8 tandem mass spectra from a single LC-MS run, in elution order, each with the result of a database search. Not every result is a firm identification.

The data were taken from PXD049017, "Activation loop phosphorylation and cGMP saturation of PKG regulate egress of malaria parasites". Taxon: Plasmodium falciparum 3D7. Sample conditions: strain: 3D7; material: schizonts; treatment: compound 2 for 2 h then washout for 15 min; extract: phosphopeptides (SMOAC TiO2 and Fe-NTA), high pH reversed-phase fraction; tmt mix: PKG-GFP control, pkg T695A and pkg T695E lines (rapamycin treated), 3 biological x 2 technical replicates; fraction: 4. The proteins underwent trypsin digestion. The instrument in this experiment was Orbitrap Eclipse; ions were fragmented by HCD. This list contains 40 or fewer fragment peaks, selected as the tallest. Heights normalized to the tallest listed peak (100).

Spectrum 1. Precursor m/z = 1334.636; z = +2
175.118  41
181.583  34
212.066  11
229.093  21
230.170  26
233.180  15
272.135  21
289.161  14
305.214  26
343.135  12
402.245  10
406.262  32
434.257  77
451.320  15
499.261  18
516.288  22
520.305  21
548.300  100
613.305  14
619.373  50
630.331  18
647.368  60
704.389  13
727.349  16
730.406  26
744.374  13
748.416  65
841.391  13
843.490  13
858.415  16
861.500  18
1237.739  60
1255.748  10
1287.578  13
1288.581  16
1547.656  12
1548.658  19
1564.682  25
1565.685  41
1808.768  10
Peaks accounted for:
175.118 → y1
289.161 → y2
402.245 → y3
516.288 → y4
630.331 → y5
744.374 → y6
858.415 → y7
1287.578 → y11
1564.682 → y13
434.257 → b1
548.300 → b2
647.368 → b3
748.416 → b4
861.500 → b5
272.135 → y2-NH3
499.261 → y4-NH3
613.305 → y5-NH3
727.349 → y6-NH3
841.391 → y7-NH3
1547.656 → y13-NH3
730.406 → b4-H2O
843.490 → b5-H2O
406.262 → a1
520.305 → a2
619.373 → a3
229.093 → internal NN
343.135 → internal NNN
305.214 → whole tag
1288.581 → y11 isotope
1548.658 → y13-NH3 isotope
1565.685 → y13 isotope
What it could be:
- [TMTpro]-ENVTIQDNYSNNNNNNNINR | near certain
Backbone bonds with an ion: 14 of 19

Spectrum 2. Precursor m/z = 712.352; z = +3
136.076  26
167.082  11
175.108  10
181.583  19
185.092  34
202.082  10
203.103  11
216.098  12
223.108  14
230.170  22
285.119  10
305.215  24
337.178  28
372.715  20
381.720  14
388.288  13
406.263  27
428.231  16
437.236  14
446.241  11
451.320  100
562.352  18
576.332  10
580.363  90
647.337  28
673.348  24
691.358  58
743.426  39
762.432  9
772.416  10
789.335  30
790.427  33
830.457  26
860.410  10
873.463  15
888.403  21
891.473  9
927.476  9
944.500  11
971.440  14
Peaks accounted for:
451.320 → y1
580.363 → y2
743.426 → y3
830.457 → y4
944.500 → y5
406.263 → b1
789.335 → b4
888.403 → b5
562.352 → y2-H2O
927.476 → y5-NH3
576.332 → b3-H3PO4
691.358 → b4-H3PO4
790.427 → b5-H3PO4
891.473 → b6-H3PO4
971.440 → b6-H2O
860.410 → a5
175.108 → internal TT-CO
185.092 → internal TT-H2O
202.082 → internal NS
203.103 → internal TT
216.098 → internal TN
136.076 → imm Y
305.215 → whole tag
What it could be:
- [TMTpro]-TTS[Phospho]DVTTTNSYEK[TMTpro] | toss-up
- [TMTpro]-TT[Phospho]SDVTTTNSYEK[TMTpro] | long shot

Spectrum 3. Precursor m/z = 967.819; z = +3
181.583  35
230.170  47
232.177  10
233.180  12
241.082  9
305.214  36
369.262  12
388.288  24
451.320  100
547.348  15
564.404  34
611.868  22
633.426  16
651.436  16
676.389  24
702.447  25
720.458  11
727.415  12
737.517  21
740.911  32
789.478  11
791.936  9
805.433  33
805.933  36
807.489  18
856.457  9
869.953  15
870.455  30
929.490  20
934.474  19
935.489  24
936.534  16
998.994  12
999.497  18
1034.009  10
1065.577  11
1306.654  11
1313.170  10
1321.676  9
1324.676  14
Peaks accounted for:
451.320 → y1
564.404 → y2
651.436 → y3
737.517 → b1
369.262 → b1++
547.348 → b4++
611.868 → b5++
676.389 → b6++
740.911 → b7++
805.433 → b8++
869.953 → b9++
934.474 → b10++
998.994 → b11++
633.426 → y3-H2O
720.458 → y4-H3PO4
807.489 → y5-H3PO4
936.534 → y6-H3PO4
1065.577 → y7-H3PO4
305.214 → whole tag
805.933 → b8++ isotope
870.455 → b9++ isotope
999.497 → b11++ isotope
What it could be:
- [TMTpro]-K[TMTpro]INEEEEEEEESS[Phospho]SLK[TMTpro] | likely
- [TMTpro]-K[TMTpro]INEEEEEEEESSS[Phospho]LK[TMTpro] | long shot
- [TMTpro]-K[TMTpro]INEEEEEEEES[Phospho]SSLK[TMTpro] | long shot

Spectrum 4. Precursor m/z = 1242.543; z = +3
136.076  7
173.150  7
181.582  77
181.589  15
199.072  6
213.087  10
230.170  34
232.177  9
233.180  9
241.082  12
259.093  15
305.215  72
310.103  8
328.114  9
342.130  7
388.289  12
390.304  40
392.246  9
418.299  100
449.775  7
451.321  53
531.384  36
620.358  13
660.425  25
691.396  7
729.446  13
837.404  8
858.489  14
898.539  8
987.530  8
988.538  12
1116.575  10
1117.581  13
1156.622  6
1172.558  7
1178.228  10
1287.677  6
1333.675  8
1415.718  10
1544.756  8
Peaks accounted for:
451.321 → y1
898.539 → y4
449.775 → y4++
1156.622 → y6
418.299 → b1
531.384 → b2
660.425 → b3
729.446 → b4-H3PO4
858.489 → b5-H3PO4
987.530 → b6-H3PO4
1116.575 → b7-H3PO4
390.304 → a1
241.082 → internal EE-H2O
259.093 → internal EE
136.076 → imm Y
305.215 → whole tag
1117.581 → b7-H3PO4 isotope
What it could be:
- [TMTpro]-IIES[Phospho]EEETNINS[Phospho]DDEEEEEEYQRK[TMTpro] | toss-up
- [TMTpro]-IIES[Phospho]EEET[Phospho]NINSDDEEEEEEYQRK[TMTpro] | long shot

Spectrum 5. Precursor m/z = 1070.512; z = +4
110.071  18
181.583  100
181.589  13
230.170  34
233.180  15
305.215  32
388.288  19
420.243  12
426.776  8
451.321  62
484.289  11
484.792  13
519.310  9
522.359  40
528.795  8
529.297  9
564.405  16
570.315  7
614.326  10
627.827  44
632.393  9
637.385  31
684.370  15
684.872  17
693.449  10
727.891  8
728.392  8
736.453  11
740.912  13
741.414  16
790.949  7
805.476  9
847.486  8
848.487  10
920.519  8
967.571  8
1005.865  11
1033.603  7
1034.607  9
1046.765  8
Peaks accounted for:
451.321 → y1
522.359 → y2
637.385 → y3
736.453 → y4
426.776 → b2++
967.571 → b3
484.289 → b3++
570.315 → b5++
627.827 → b6++
684.370 → b7++
740.912 → b8++
805.476 → y5-H3PO4
305.215 → whole tag
484.792 → b3++ isotope
684.872 → b7++ isotope
741.414 → b8++ isotope
What it could be:
- [TMTpro]-K[TMTpro]DDGDDILVSK[TMTpro]NDEDDDDDDDNS[Phospho]VDAK[TMTpro] | likely
- [TMTpro]-K[TMTpro]DDGDDILVS[Phospho]K[TMTpro]NDEDDDDDDDNSVDAK[TMTpro] | long shot

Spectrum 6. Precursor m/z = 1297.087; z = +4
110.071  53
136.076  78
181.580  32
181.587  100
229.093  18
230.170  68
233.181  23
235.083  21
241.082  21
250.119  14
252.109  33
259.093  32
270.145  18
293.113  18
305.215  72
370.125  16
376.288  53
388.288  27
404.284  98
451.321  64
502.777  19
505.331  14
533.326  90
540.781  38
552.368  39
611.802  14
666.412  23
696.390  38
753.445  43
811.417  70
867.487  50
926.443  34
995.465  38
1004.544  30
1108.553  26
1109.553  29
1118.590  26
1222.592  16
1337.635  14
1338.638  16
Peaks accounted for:
451.321 → y1
552.368 → y2
666.412 → y3
753.445 → y4
867.487 → y5
1004.544 → y6
502.777 → y6++
1118.590 → y7
404.284 → b1
533.326 → b2
696.390 → b3
811.417 → b4
926.443 → b5
995.465 → b6-H3PO4
1108.553 → b7-H3PO4
1222.592 → b8-H3PO4
376.288 → a1
505.331 → a2
229.093 → internal NN
241.082 → internal EE-H2O
252.109 → internal NH
259.093 → internal EE
293.113 → internal EY
110.071 → imm H
136.076 → imm Y
305.215 → whole tag
1109.553 → b7-H3PO4 isotope
What it could be:
- [TMTpro]-VEYDDS[Phospho]LNNYYEEEEEEEEK[TMTpro]DNEEEIINHNSNTK[TMTpro] | very likely
Backbone bonds with an ion: 12 of 33

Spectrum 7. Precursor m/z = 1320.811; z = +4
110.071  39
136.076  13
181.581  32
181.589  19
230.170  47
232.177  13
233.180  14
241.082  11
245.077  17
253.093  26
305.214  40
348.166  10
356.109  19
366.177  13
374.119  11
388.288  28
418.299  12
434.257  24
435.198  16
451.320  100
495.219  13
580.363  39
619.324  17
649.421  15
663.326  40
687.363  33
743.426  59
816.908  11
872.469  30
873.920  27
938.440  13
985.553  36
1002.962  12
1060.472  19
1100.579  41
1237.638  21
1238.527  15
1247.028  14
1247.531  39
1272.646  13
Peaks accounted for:
451.320 → y1
580.363 → y2
743.426 → y3
872.469 → y4
985.553 → y5
1100.579 → y6
1237.638 → y7
619.324 → y7++
434.257 → b1
663.326 → b3
687.363 → b6++
873.920 → b9++
938.440 → b10++
1002.962 → b11++
1060.472 → b12++
1247.028 → b15++
1238.527 → b15-NH3++
245.077 → internal DE
253.093 → internal HD
356.109 → internal DEE-H2O
366.177 → internal IHD
374.119 → internal DEE
495.219 → internal HDLE
110.071 → imm H
136.076 → imm Y
305.214 → whole tag
1247.531 → b15++ isotope
What it could be:
- [TMTpro]-ENDK[TMTpro]YDEEDEEDEEDIEEDNM[Oxidation]NYMDS[Phospho]IHDLEYEK[TMTpro] | long shot
- [TMTpro]-ENDK[TMTpro]YDEEDEEDEEDIEEDNMNY[Phospho]M[Oxidation]DSIHDLEYEK[TMTpro] | long shot
- [TMTpro]-ENDK[TMTpro]YDEEDEEDEEDIEEDNM[Oxidation]NY[Phospho]MDSIHDLEYEK[TMTpro] | long shot

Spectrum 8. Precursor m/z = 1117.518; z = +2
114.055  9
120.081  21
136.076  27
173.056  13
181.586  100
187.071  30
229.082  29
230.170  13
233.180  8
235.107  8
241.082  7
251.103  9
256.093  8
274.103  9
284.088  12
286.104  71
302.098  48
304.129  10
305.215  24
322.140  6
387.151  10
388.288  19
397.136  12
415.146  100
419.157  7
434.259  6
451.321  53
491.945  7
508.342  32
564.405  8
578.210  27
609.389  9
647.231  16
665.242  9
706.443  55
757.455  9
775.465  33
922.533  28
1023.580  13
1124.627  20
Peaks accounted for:
451.321 → y1
508.342 → y2
609.389 → y3
706.443 → y4
114.055 → b1
229.082 → b2
286.104 → b3
415.146 → b4
578.210 → b5
665.242 → b6
775.465 → y5-H3PO4
922.533 → y6-H3PO4
1023.580 → y7-H3PO4
1124.627 → y8-H3PO4
397.136 → b4-H2O
647.231 → b6-H2O
387.151 → a4
173.056 → internal DG
187.071 → internal GE
235.107 → internal SF
251.103 → internal YS
284.088 → internal DGE-H2O
302.098 → internal DGE
304.129 → internal SFS-H2O
322.140 → internal SFS
120.081 → imm F
136.076 → imm Y
305.215 → whole tag
What it could be:
- [Acetyl]-ADGEYSFSLTTFS[Phospho]PTGK[TMTpro] | near certain
Backbone bonds with an ion: 10 of 16